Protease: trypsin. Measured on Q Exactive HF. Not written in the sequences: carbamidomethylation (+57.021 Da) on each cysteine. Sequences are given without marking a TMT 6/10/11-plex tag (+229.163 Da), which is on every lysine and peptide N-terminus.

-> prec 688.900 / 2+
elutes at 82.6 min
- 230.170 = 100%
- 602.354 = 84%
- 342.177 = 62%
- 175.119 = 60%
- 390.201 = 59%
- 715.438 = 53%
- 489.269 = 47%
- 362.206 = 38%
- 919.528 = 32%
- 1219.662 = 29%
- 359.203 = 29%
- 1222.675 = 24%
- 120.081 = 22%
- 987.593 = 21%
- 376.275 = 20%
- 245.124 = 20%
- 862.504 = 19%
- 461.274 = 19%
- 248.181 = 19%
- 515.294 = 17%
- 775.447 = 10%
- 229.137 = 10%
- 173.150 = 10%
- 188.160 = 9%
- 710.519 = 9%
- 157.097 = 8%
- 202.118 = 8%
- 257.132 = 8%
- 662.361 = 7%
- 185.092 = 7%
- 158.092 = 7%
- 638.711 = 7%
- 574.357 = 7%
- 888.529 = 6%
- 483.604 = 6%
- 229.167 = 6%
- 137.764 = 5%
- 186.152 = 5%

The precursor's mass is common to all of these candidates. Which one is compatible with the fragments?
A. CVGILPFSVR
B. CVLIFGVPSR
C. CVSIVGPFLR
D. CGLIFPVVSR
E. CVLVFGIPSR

CVLIFGVPSR, candidate B. Matching the b and y ions to the spectrum gives 5 for A, 13 for B, 5 for C, 3 for D and 8 for E.

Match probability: 0.99
Fragment assignments:
mz,ion
120.081,imm. F
157.097,int GV
158.092,y_1-NH3
175.119,y_1
185.092,int PS
230.170,intact tag
245.124,y_2-NH3
342.177,y_3-NH3
359.203,y_3
362.206,a_1
390.201,b_1
461.274,a_2
489.269,b_2
515.294,y_5
574.357,a_3
602.354,b_3
662.361,y_6
715.438,b_4
775.447,y_7
862.504,b_5
888.529,y_8
919.528,b_6
987.593,y_9